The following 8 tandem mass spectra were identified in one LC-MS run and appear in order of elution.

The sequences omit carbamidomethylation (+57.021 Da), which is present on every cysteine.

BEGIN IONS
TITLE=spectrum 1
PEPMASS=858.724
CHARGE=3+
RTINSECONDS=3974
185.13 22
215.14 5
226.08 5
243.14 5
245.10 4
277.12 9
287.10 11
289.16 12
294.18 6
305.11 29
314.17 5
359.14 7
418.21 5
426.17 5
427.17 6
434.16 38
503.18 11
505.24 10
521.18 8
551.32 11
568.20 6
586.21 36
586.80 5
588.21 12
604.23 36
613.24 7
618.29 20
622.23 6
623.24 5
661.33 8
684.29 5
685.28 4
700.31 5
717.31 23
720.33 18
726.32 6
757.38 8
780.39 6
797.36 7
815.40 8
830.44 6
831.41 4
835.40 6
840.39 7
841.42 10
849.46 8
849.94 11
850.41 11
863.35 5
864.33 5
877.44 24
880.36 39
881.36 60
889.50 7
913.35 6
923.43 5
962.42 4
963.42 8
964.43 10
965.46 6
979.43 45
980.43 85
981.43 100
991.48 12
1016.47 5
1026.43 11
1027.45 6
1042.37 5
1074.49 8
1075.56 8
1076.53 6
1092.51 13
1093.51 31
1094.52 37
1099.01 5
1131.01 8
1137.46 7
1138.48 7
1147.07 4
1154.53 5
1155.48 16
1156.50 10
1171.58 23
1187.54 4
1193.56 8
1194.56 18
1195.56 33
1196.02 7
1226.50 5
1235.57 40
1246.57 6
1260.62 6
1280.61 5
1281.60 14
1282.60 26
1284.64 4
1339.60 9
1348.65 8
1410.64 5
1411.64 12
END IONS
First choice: ALENDADCSHLLPM[Oxidation]NPNDGSLFK (prob. 90%)
Annotated peaks: y11 (1235.57) | y8 (877.44) | y11-CH4SO (1171.58) | b2 (185.13) | y11++ (618.29) | y9 (991.48) | y5 (551.32) | b12 (1339.60) | y20++ (1131.01) | y12 (1348.65) | y2 (294.18) | y7 (780.39) | b11 (1226.50) | y18++ (1016.47) | y20-CH4SO++ (1099.01) | y16++ (923.43) | b3 (314.17)

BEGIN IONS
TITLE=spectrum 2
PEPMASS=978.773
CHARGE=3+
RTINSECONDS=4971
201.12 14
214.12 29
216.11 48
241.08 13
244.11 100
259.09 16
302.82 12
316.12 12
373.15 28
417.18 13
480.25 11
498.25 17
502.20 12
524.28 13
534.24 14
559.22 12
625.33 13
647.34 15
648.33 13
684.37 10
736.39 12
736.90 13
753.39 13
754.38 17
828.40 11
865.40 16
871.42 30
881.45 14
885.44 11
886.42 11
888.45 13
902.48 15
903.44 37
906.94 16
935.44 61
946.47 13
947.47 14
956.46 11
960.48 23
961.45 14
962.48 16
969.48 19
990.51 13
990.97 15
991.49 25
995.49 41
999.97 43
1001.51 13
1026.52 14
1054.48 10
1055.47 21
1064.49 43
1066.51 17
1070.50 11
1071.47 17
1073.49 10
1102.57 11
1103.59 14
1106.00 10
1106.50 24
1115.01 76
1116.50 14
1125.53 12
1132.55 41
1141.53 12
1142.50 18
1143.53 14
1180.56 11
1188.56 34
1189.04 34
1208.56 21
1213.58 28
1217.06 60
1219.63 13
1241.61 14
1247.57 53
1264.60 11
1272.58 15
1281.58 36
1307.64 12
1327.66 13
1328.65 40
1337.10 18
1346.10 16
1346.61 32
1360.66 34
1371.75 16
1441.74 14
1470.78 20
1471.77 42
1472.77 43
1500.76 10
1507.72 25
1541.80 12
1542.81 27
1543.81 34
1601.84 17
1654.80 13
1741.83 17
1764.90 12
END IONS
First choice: GWEEGFTEEGASFFIDHNQQTTTFR (prob. 99%)
Annotated peaks: b2 (244.11) | y19++ (1115.01) | y16++ (935.44) | y21++ (1217.06) | y10 (1247.57) | a2 (216.11) | y18++ (1064.49) | y17++ (999.97) | y9 (1132.55) | y8 (995.49) | y22++ (1281.58) | y11 (1360.66) | y20++ (1188.56) | y23++ iso1 (1346.61) | y14++ (871.42) | b3 (373.15) | y12 (1507.72) | y19-NH3++ (1106.50) | y21-NH3++ (1208.56) | y18-H2O++ (1055.47) | y23-H2O++ (1337.10) | y8++ (498.25) | y12++ (754.38) | y14 (1741.83) | internal EE (259.09) | y23++ (1346.10) | y15++ (906.94) | y17-H2O++ (990.97) | y22-H2O++ (1272.58) | y7 (881.45) | internal EE-H2O (241.08) | y5 (625.33) | y6 (753.39) | y13 (1654.80) | y4 (524.28) | b4 (502.20) | b5 (559.22) | y19-H2O++ (1106.00)

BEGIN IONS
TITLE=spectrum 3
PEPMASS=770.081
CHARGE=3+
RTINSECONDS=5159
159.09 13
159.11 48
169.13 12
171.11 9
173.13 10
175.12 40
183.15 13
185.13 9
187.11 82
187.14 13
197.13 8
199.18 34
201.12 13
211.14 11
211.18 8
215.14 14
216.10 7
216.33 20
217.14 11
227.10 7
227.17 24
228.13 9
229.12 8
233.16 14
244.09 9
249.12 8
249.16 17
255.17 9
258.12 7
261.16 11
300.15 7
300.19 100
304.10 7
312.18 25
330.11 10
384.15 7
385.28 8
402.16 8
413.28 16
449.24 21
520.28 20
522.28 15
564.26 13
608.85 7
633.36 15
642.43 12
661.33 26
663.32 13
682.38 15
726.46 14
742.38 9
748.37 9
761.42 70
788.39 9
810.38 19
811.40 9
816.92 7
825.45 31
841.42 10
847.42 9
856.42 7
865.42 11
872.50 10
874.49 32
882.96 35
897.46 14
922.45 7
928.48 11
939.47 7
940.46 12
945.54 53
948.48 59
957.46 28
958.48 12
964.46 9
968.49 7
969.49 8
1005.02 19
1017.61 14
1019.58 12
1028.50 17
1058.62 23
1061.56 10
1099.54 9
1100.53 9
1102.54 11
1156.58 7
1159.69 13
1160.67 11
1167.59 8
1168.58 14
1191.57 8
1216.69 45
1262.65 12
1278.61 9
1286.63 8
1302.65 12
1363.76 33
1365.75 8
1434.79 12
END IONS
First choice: SVLIMDGASAFGTIAIQLAHHR (prob. 99%)
Annotated peaks: b3 (300.19) | b2 (187.11) | y6 (761.42) | y18++ (948.48) | y8 (945.54) | a2 (159.11) | y11 (1216.69) | y1 (175.12) | y17++ (882.96) | internal LI-CO (199.18) | y12 (1363.76) | y7 (874.49) | y16++ (825.45) | y2 (312.18) | internal LI (227.17) | y9 (1058.62) | y3 (449.24) | y4 (520.28) | y19++ (1005.02) | b4 (413.28) | y12++ (682.38) | y5 (633.36) | internal TI (215.14) | y10 (1159.69) | internal TI-CO (187.14) | y13 (1434.79) | y20++ (1061.56) | internal DGA (244.09) | internal IA (185.13) | internal TI-H2O (197.13) | a4 (385.28) | y16-NH3++ (816.92) | internal MDG (304.10) | internal GAS (216.10) | y18-H2O++ (939.47) | y11++ (608.85) | b9-H2O (856.42)

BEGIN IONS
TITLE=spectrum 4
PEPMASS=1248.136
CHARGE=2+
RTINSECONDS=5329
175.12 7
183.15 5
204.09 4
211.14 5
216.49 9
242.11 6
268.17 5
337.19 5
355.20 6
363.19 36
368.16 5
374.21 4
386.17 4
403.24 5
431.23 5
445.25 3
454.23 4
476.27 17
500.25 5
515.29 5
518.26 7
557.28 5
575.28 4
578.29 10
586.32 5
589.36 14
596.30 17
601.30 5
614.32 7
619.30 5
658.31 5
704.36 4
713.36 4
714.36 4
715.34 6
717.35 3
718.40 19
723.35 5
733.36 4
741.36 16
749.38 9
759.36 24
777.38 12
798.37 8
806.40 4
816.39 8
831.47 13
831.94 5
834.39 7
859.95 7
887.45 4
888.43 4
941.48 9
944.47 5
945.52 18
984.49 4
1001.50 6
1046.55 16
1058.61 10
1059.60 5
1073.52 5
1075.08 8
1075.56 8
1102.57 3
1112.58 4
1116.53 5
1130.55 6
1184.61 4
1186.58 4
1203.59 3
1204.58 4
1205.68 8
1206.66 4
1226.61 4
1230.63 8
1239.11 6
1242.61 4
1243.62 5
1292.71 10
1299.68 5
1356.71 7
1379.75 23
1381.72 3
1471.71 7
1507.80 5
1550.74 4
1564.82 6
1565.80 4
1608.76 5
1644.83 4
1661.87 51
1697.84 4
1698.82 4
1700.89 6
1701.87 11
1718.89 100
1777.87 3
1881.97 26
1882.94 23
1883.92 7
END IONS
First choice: GTTSGPLYGPGQSSFLNIELISEK (prob. 99%)
Annotated peaks: y16 (1718.89) | y15 (1661.87) | y3 (363.19) | y17 (1881.97) | b8-H2O (759.36) | y12 (1379.75) | y6 (718.40) | y8 (945.52) | y4 (476.27) | b7-H2O (596.30) | y19++ (1046.55) | y5 (589.36) | y7 (831.47) | b8 (777.38) | y16-NH3 (1701.87) | y9 (1058.61) | y11 (1292.71) | y17++ (941.48) | a8 (749.38) | b9-H2O (816.39) | y20++ (1075.08) | y10 (1205.68) | y16++ (859.95) | b9 (834.39) | b7 (614.32) | y16-H2O (1700.89) | y14 (1564.82) | b3-H2O (242.11) | parent-H2O++ (1239.11) | internal SGPL (355.20) | b12 (1116.53) | a7 (586.32) | internal PL-CO (183.15) | internal PL (211.14) | internal GPLY (431.23) | y13 (1507.80) | internal GPL (268.17) | b16 (1550.74) | y15-NH3 (1644.83) | internal PLY (374.21) | b5-H2O (386.17) | a9 (806.40) | b18 (1777.87)

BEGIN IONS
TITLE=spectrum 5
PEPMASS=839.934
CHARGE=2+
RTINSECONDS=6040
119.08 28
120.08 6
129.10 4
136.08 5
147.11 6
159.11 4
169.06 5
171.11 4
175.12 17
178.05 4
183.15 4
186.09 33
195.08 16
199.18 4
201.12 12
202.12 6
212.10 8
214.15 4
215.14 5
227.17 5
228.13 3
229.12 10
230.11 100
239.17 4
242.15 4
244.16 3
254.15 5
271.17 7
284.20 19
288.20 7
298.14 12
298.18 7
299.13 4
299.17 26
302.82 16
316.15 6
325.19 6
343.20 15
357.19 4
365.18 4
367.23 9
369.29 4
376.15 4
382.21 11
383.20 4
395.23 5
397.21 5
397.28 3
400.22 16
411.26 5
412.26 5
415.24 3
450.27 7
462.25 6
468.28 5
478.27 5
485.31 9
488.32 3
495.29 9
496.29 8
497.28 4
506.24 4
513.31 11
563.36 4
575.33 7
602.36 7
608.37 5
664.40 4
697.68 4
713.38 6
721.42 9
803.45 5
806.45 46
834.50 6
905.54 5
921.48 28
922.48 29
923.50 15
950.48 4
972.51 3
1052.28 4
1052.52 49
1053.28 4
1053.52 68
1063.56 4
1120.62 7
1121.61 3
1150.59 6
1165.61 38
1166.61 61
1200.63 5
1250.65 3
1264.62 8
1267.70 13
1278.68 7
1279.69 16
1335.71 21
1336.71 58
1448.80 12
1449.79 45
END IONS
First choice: DLSVNSLM[Oxidation]DILSEVK (prob. 90%)
Annotated peaks: b3-H2O (298.14) | a2 (201.12) | b2 (229.12) | y11 (1264.62) | y5 (575.33) | b3 (316.15) | y1 (147.11) | y4 (462.25) | y10 (1150.59) | y7 (803.45) | y11-CH4SO (1200.63) | b4-H2O (397.21) | y1-H2O (129.10) | y8 (950.48) | y9 (1063.56)
Probable co-eluting peptide: TQLGLLMDGFNSLLR [z=2] - y1 (175.12) | b2 (230.11) | y2 (288.20) | b3 (343.20) | b4 (400.22) | y4 (488.32) | y5 (602.36) | y7 (806.45) | y8 (921.48) | y9 (1052.52) | y11 (1278.68) | y12 (1335.71)

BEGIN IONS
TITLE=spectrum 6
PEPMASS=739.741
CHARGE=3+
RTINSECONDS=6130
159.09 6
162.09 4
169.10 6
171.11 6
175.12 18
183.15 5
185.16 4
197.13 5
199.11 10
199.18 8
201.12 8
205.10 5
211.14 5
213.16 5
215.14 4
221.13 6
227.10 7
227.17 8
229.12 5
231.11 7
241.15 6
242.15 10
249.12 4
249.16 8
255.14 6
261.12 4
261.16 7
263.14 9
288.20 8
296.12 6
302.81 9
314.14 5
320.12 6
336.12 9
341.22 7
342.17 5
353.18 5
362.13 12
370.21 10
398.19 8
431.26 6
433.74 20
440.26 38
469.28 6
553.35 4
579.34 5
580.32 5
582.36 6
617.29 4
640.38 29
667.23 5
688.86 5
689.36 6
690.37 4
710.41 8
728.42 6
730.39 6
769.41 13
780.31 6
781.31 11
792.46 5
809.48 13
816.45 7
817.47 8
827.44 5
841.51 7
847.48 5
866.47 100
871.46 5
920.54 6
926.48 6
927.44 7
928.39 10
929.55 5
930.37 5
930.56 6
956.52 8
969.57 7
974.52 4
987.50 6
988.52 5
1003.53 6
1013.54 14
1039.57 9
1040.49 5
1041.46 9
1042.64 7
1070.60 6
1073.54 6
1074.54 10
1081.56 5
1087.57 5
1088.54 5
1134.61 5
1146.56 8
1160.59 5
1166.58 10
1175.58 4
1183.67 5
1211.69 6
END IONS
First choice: VLQQLQVFTFFPESLPAPR (prob. 99%)
Annotated peaks: y8 (866.47) | y4 (440.26) | y6 (640.38) | y8++ (433.74) | y1 (175.12) | y9 (1013.54) | b7 (809.48) | y7 (769.41) | internal LQQ (370.21) | b6 (710.41) | b3 (341.22) | b4 (469.28) | y2-NH3 (255.14) | internal PES-H2O (296.12) | b5 (582.36) | b2 (213.16) | y10 (1160.59) | internal PES (314.14) | b7-NH3 (792.46) | a2 (185.16) | y5 (553.35)

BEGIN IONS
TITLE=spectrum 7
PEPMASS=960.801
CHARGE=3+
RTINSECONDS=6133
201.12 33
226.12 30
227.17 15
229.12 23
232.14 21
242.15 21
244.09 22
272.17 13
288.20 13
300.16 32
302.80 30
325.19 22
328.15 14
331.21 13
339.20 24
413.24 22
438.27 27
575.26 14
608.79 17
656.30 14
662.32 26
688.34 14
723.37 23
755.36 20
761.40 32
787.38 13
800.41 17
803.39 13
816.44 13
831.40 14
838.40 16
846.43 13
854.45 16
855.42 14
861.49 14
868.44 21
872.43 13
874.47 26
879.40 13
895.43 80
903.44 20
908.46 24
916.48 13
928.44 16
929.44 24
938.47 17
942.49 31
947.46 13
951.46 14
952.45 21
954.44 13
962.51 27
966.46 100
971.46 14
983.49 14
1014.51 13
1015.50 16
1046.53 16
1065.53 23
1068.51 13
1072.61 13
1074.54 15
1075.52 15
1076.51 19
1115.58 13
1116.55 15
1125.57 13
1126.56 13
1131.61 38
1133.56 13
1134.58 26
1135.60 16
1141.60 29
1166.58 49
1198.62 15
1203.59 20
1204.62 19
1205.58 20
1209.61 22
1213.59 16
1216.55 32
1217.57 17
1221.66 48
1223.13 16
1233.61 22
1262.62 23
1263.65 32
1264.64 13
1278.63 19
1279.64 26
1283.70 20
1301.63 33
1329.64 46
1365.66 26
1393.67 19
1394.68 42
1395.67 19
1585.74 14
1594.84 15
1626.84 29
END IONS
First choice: LQGTHYSVQSDIWSM[Oxidation]GLSLVEMAVGR (prob. 99%)
Annotated peaks: b12 (1329.64) | y11 (1131.61) | b11 (1216.55) | y7 (761.40) | y8 (874.47) | y12 iso1 (1279.64) | y6 (662.32) | y13 (1365.66) | b2 (242.15) | b8-H2O (868.44) | y2 (232.14) | y12 (1278.63) | b11++ (608.79) | b14-NH3 (1585.74) | b17-H2O++ (951.46) | y3 (331.21) | b7 (787.38) | b9 (1014.51)
Probable co-eluting peptide: ALDLLMESNAIIQSMAAK [z=2] - b3 (300.16) | b4 (413.24) | y8 (861.49) | y13 (1393.67)

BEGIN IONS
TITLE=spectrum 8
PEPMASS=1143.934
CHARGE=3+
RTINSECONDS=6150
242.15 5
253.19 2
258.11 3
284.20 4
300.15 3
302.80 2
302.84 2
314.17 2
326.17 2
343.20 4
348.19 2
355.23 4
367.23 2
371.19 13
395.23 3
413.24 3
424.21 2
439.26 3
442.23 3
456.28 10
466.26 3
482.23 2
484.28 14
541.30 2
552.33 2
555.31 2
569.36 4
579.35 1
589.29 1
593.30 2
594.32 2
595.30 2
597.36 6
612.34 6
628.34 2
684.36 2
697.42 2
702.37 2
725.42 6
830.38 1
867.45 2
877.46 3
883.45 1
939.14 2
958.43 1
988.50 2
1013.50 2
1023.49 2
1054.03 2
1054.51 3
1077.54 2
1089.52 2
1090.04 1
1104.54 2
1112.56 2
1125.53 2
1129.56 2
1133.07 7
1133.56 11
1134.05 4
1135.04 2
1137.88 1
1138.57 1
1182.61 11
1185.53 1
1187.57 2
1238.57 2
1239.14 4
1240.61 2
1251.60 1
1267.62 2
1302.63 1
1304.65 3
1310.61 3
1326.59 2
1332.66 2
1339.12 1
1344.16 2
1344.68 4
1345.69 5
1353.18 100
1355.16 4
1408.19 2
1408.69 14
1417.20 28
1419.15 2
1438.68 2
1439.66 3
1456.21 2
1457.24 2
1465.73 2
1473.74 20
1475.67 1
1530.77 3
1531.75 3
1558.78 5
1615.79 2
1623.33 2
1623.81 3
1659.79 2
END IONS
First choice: IAEGLLQPMIVSAMLENESIQGLSGVRPTGYR (prob. 90%)
Annotated peaks: y25++ (1353.18) | y26++ (1417.20) | y27++ (1473.74) | b5 (484.28) | y26-NH3++ (1408.69) | b4 (371.19) | y22++ (1182.61) | a5 (456.28) | y21++ (1133.07) | b7 (725.42) | b6 (597.36) | internal LQ (242.15) | y23++ (1239.14) | a4 (343.20) | a6 (569.36) | internal GLL (284.20) | internal LLQ (355.23) | y25-NH3++ (1344.68) | internal AEG (258.11) | internal EGL (300.15) | y24++ (1304.65) | internal EGLL (413.24) | b5-H2O (466.26) | y5 (593.30) | a7 (697.42) | y26-H2O++ (1408.19) | y30++ (1623.33) | y25-H2O++ (1344.16) | y16++ (867.45) | y18++ (988.50) | b3 (314.17) | y19++ (1054.03) | b6-H2O (579.35)

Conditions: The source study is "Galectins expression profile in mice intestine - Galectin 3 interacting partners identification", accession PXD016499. The material is from Mus musculus. Conditions of this sample: strain: C57BL/6; material: jejunum enterocytes. The peptides come from proteins digested with trypsin. Peptides were fragmented with HCD.